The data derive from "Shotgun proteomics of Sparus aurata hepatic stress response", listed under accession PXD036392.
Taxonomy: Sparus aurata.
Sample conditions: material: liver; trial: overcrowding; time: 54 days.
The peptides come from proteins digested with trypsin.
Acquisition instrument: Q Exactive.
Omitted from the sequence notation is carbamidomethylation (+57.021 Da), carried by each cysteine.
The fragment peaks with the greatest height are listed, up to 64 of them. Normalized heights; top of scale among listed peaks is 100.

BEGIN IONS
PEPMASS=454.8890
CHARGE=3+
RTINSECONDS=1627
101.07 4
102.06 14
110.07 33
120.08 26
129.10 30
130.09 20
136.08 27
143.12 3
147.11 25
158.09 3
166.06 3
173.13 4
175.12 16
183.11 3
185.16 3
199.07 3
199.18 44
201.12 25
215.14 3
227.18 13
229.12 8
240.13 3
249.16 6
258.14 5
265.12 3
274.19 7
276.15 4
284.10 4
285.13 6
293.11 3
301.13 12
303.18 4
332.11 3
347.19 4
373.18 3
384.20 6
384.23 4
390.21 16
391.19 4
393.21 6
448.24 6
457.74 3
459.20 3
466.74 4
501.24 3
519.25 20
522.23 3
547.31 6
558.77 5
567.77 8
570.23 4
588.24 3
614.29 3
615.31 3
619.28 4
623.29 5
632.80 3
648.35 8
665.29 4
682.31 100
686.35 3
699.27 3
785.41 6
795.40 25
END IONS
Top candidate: VESDFHTVTAEK [firm]
Elemental formula: C59H91N15O22
Calculated monoisotopic mass: 1361.6463 Da
Error: -0.8 ppm
Matched intensity: 40%
Bond coverage: 9 of 11
Source protein: Si:dkey-12e7.4 (LOC115586022, A0A671TX44)
Residues: 103-114
Taxon: Sparus aurata
Observed mass: 1361.645 Da
Residues whose order the peaks leave open: V1-E2, S3-D4
Identified fragments: y1 at 147.11; y2 at 276.15; y3 at 347.19; y4 at 448.24; y5 at 547.31; y6 at 648.35; y7 at 785.41; y7++ at 393.21; y8++ at 466.74; y10++ at 567.77; b2 at 229.12; y1-H2O at 129.10; y1-NH3 at 130.09; y2-H2O at 258.14; y7-H2O++ at 384.20; y8-H2O++ at 457.74; y10-H2O++ at 558.77; y11-H2O++ at 623.29; a2 at 201.12; internal ESD at 332.11; E immonium at 102.06; H immonium at 110.07; F immonium at 120.08
Likely also present: ILYESQR (2+, m/z 454.75): y1 at 175.12; b2 at 227.18; y2 at 303.18; y3 at 390.21; y4 at 519.25; y5 at 682.31; y6 at 795.40